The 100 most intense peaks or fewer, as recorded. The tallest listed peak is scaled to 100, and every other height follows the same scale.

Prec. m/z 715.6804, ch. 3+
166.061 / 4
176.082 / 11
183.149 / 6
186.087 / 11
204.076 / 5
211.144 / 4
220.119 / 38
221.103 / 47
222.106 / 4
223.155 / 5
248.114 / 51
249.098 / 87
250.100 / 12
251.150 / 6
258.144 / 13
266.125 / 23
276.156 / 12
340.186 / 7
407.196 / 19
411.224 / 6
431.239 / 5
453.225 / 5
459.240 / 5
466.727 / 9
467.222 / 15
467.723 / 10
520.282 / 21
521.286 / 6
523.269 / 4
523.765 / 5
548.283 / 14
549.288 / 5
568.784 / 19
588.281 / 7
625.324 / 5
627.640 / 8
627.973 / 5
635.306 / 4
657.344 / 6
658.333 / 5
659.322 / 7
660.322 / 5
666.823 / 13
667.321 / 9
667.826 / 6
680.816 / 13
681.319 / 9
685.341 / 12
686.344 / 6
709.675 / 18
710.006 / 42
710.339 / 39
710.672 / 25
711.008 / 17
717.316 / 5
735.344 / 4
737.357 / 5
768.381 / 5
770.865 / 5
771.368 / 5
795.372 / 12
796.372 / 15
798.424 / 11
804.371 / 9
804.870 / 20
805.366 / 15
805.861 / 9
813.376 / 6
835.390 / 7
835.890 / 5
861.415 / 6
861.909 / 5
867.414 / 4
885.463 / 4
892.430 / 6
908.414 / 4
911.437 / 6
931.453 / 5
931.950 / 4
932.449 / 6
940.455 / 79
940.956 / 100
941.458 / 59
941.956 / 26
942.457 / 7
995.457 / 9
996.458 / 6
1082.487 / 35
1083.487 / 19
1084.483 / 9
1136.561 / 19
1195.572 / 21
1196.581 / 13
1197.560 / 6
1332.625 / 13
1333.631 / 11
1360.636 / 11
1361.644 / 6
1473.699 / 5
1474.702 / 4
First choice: QHPIEAHHLSSIC(+57.02)DIMEK - 0.99
Modified residues: carbamidomethylation on C13
Elemental formula: C91H145N27O29S2
Precursor error: +2.4 ppm
Bond coverage: 13 of 17
Protein match: Probable E3 ubiquitin-protein ligase HECTD4 (HECTD4, Q9Y4D8)
Protein positions: 258-275
Species: Homo sapiens
Residues whose order the peaks leave open: Q1-H2, P3-I4, I12-C13, E17-K18
Explained peaks: y2+ +EK at 276.156; y3+ +M at 407.196; y4+ +I at 520.282; y5+ +D at 635.306; y7+ +IC(+57.02) at 908.414; y8+ +S at 995.457; y9+ +S at 1082.487; y10+ +L at 1195.572; y11+ +H at 1332.625; y11++ at 666.823; y12++ +H at 735.344; y13++ +A at 770.865; y14++ +E at 835.390; y16++ +PI at 940.455; b2+ +QH at 266.125; b14++ at 813.376; y2-H2O+ at 258.144; y16-H2O++ at 931.453; b2-H2O+ at 248.114; b2-NH3+ at 249.098; b4-NH3+ at 459.240; b5-NH3+ at 588.281; b6-H2O+ at 658.333; b6-NH3+ at 659.322; b7-NH3+ at 796.372; b8-H2O+ at 932.449; b8-H2O++ at 466.727; b8-NH3++ at 467.222; b9-H2O++ at 523.269; b9-NH3++ at 523.765; b14-H2O++ at 804.371; b14-NH3++ at 804.870; b15-NH3++ at 861.415; prec-H2O+++ at 709.675; prec-NH3+++ at 710.006; internal-PI-CO at 183.149; internal-PI at 211.144; internal-HL-CO at 223.155; internal-HL at 251.150; internal-PIE at 340.186; internal-PIEA at 411.224; internal-PIEAH at 548.283; internal-PIEAHH at 685.341; b2-NH3+ isotope at 250.100; b8-NH3++ isotope at 467.723; y4+ isotope at 521.286; internal-PIEAH isotope at 549.288; b6-NH3+ isotope at 660.322; y11++ isotope at 667.321; y11++ 2nd isotope at 667.826; internal-PIEAHH isotope at 686.344; prec-NH3+++ isotope at 710.339; prec-NH3+++ 2nd isotope at 710.672; prec-NH3+++ 3rd isotope at 711.008; y13++ isotope at 771.368; b14-NH3++ isotope at 805.366; b14-NH3++ 2nd isotope at 805.861; y14++ isotope at 835.890; y16-H2O++ isotope at 931.950; y16++ isotope at 940.956; y16++ 2nd isotope at 941.458; y16++ 3rd isotope at 941.956; y8+ isotope at 996.458; y9+ isotope at 1083.487; y9+ 2nd isotope at 1084.483; y10+ isotope at 1196.581; y11+ isotope at 1333.631

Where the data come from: The material is from Homo sapiens. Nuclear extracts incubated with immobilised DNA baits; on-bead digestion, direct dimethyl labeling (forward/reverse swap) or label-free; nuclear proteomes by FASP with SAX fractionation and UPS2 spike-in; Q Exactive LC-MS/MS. Sample details: material: peripheral blood mononuclear cell nuclear extract; treatment: none (nuclear proteome); extract: nuclear extract, FASP digest; method: label-free, SAX fractionation; fraction: SAX pH 5. The digest was prepared with trypsin. Precursor fragmentation: HCD.